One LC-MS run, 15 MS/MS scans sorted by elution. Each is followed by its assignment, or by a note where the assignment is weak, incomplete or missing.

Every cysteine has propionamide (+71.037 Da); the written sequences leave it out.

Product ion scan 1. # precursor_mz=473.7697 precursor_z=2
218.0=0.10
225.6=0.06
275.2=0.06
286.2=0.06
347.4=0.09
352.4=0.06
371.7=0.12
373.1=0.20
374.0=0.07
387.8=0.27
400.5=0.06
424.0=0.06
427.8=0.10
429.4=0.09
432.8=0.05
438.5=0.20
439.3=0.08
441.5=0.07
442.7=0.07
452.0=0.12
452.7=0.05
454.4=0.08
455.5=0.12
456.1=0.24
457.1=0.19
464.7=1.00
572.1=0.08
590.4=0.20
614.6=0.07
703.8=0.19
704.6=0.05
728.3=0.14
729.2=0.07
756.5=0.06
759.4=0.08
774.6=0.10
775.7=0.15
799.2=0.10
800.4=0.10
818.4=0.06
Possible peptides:
- ATAIDRTAK, 90%
Error: +0.5 ppm
Explained intensity: 41%
Labelled peaks: y2 (218.0), y6^2 (352.4), y7^2 (387.8), y8^2 (438.5), b5-H2O (454.4), parent-H2O^2 (464.7), y5 (590.4), y7-H2O (756.5), y7 (774.6)

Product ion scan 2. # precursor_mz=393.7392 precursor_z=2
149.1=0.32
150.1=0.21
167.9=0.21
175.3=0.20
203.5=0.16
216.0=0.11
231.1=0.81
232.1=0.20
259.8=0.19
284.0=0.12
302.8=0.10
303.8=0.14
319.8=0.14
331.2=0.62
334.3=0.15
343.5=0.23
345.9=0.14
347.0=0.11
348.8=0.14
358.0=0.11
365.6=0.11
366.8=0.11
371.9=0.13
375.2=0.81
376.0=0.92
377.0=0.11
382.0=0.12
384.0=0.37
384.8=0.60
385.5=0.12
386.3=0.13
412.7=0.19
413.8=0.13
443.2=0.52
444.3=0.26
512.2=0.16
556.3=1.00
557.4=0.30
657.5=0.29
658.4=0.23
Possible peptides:
- TELPAKK, 85%
Error: -1.1 ppm
Explained intensity: 31%
Labelled peaks: b2 (231.1), parent-H2O^2 (384.8), y4 (443.2), b5 (512.2), y5 (556.3), y5 iso1 (557.4)

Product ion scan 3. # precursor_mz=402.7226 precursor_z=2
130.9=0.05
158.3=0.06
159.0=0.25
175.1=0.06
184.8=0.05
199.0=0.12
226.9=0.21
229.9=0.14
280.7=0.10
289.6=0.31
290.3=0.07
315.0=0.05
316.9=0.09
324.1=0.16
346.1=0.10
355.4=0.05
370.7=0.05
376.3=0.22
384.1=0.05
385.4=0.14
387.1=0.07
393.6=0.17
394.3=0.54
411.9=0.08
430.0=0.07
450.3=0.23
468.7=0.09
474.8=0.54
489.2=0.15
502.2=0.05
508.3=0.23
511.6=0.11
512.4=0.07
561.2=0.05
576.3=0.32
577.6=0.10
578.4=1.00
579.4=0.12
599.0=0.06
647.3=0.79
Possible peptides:
- LLQM(ox)GAR, 85%
Error: -2.1 ppm
Explained intensity: 31%
Labelled peaks: y1-NH3 (158.3), y1 (175.1), y5^2 (289.6), y6^2 (346.1), b3 (355.4), parent-H2O^2 (393.6), y4 (450.3), b4 (502.2), y5-NH3 (561.2), y5 (578.4), y5 iso1 (579.4)

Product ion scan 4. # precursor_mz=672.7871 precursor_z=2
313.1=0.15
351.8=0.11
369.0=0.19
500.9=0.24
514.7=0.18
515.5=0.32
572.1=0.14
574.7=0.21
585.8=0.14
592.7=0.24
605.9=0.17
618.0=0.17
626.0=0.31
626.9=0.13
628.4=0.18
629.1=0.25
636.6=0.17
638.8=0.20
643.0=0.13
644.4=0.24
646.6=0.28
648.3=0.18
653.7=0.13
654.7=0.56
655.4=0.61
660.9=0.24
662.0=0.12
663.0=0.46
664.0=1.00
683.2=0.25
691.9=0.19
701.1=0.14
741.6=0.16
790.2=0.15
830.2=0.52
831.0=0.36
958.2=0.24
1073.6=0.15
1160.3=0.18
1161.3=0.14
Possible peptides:
- SPSDQGEEPCPK, 95%
Error: -5.0 ppm
Explained intensity: 35%
Labelled peaks: b4-H2O (369.0), y4 or b5 (515.5), b6 (572.1), y5 (644.4), parent-H2O^2 (664.0), b7-H2O (683.2), b7 (701.1), y7 or b8 (830.2), y8 (958.2), y9 (1073.6), y10 (1160.3), y10 iso1 (1161.3)

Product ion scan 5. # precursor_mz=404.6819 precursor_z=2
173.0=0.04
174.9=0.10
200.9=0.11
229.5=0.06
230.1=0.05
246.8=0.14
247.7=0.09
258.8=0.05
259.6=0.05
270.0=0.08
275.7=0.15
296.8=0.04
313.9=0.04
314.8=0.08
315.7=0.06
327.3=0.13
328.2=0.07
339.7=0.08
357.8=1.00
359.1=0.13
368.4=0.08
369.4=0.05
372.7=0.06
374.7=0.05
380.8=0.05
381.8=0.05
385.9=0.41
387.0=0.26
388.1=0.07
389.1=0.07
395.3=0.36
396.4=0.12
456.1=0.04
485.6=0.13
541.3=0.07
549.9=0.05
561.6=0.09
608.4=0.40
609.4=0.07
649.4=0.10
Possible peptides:
- AEDNFGR, 35%
Labelled peaks: a2 (173.0), y1 (174.9), b2 (200.9), y4^2 (246.8), parent-H2O^2 (395.3), y5 (608.4), y5 iso1 (609.4)

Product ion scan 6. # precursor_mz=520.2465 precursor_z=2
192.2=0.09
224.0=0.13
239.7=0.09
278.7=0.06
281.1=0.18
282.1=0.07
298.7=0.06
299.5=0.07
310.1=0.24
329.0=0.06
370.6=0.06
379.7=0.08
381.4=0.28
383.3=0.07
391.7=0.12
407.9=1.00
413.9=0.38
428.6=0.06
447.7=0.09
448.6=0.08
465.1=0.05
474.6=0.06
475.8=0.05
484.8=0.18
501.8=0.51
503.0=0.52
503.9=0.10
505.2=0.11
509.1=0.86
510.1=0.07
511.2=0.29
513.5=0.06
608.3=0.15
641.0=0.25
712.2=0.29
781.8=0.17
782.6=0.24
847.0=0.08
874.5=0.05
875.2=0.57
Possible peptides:
- EQCVQAYK, 95%
Error: -1.9 ppm
Explained intensity: 32%
Labelled peaks: y2 (310.1), y3 (381.4), y6^2 (391.7), y4 (509.1), y4 iso1 (510.1), parent-H2O^2 (511.2), y5 (608.3), b6-H2O (712.2), y6 (782.6)

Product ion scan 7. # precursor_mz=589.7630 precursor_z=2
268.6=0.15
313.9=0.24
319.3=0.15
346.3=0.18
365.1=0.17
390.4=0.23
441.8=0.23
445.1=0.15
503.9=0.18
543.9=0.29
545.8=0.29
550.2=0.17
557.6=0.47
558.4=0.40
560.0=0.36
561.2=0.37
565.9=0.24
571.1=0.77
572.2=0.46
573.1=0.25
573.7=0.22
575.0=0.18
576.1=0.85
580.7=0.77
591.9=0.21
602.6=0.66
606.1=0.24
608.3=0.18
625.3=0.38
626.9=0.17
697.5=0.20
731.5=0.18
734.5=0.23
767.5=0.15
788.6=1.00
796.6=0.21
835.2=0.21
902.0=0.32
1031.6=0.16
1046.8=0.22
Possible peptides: no confident match

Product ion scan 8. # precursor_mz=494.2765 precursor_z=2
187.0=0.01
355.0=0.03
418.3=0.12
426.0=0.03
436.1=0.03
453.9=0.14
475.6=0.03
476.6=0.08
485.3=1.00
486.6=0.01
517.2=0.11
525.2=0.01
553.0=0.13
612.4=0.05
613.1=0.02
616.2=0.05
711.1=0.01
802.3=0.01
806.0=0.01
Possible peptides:
- QGGEVVGTLK, 90%
Error: -1.2 ppm
Explained intensity: 84%
Labelled peaks: b4-NH3 (355.0), y4 (418.3), b5-NH3 (453.9), parent-H2O^2 (485.3), y5 (517.2), b6-NH3 (553.0), y6 (616.2)

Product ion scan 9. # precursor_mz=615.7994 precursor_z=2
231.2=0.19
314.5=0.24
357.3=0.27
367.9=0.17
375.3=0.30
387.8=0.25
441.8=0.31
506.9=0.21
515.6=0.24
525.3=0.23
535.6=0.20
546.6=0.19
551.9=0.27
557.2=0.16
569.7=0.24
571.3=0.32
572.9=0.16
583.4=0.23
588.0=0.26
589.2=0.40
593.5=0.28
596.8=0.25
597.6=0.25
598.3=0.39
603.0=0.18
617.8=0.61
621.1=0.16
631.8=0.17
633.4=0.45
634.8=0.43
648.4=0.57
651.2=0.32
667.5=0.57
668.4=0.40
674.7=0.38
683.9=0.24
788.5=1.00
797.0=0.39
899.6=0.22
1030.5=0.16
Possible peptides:
- EALENEEQLR, 50%
Labelled peaks: b3 (314.5), y5 (674.7), y6 (788.5), y7-H2O (899.6)

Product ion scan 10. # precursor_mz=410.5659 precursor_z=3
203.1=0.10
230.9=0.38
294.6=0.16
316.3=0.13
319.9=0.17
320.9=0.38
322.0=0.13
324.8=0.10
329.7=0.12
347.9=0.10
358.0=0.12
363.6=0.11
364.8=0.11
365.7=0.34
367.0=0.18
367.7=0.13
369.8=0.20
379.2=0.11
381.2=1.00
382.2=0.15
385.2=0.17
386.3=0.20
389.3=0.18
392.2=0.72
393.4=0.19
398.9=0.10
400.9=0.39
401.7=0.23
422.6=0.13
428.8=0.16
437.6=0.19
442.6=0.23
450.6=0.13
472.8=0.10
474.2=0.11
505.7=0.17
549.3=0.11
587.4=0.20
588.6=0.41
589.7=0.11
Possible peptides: unassigned

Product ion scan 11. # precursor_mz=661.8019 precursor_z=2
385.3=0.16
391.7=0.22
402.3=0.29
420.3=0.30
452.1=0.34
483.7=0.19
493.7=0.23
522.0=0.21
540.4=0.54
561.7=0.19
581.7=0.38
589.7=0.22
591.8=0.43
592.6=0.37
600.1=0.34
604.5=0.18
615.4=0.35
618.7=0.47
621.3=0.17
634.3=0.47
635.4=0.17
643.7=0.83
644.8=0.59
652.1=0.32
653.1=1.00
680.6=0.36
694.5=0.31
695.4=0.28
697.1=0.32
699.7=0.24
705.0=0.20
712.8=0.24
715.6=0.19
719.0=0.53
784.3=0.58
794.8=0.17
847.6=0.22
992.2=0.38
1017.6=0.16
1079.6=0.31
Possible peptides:
- ENSATDLATNMR, 75%
Labelled peaks: b4-NH3 (385.3), b4 or y3-H2O (402.3), y3 (420.3), y10^2 (540.4), y5 (592.6), parent-H2O^2 (653.1), b10 (1017.6), y10 (1079.6)

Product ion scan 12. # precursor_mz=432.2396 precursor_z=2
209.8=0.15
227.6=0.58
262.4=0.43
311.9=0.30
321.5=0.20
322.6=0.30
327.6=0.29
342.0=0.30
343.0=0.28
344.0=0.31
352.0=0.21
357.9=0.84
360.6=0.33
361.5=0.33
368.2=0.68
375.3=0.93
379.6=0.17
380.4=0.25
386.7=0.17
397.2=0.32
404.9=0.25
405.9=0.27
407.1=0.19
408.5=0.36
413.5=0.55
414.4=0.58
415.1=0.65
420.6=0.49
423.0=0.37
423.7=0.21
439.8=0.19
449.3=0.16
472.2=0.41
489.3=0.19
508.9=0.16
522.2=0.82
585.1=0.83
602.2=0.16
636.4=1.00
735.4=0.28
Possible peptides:
- GAVNFISR, 90%
Error: -1.7 ppm
Explained intensity: 31%
Labelled peaks: b4 (342.0), y6^2 (368.2), y3 (375.3), parent-H2O^2 (423.0), b5 (489.3), y4 (522.2), b6 (602.2), y5 (636.4), y6 (735.4)

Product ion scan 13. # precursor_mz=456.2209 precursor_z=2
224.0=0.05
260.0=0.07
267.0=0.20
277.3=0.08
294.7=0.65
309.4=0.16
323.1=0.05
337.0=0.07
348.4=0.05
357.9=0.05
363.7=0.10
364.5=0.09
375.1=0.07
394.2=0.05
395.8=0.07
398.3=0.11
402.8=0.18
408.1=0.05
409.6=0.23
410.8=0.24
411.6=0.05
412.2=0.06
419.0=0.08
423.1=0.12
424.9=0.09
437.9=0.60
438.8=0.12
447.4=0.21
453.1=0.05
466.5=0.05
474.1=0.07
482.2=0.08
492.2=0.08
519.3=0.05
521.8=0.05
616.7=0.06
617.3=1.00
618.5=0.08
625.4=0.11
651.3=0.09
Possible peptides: unknown

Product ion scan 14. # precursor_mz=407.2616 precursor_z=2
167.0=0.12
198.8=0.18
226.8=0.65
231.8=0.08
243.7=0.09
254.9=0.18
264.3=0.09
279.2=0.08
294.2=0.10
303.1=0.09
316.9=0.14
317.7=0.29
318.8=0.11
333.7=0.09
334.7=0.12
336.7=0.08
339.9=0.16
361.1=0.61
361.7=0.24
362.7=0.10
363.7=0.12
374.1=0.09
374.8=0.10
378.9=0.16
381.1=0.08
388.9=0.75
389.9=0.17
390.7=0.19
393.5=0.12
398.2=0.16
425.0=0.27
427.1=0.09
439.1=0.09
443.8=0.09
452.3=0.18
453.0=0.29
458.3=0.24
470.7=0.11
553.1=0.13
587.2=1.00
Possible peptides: unassigned

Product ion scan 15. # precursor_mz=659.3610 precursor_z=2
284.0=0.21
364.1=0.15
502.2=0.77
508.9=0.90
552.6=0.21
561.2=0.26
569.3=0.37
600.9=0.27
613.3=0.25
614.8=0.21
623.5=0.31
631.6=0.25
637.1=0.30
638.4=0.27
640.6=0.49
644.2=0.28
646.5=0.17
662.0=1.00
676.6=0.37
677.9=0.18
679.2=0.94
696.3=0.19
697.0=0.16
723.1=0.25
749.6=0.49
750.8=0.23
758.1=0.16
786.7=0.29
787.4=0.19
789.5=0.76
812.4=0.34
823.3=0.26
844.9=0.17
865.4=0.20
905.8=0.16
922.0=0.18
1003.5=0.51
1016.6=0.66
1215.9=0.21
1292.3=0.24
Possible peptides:
- TSIPGIFAAGDIR, 35%
Labelled peaks: b3-H2O (284.0), y10^2 (508.9), b6 (569.3), y7 (749.6), b8 (787.4), y10 (1016.6)

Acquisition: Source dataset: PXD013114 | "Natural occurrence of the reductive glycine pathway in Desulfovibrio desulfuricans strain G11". Sample origin: Desulfovibrio falkowii. Tests whether Desulfovibrio desulfuricans strain G11 fixes CO2 through the reductive glycine pathway. Label-free proteomes of cells grown autotrophically (H2/CO2/sulphate) were compared with cells grown heterotrophically with added acetate (acetate/H2/CO2/sulphate), in biological replicates; only two heterotrophic runs are in this set. Sample details: strain: G11 (DSM 7057); material: cells; medium: heterotrophic (acetate/H2/CO2/sulphate); time: late exponential phase. The protease used was trypsin. Instrument = LTQ Orbitrap; fragmentation = CID. Fragment m/z values are accurate only to about 0.5.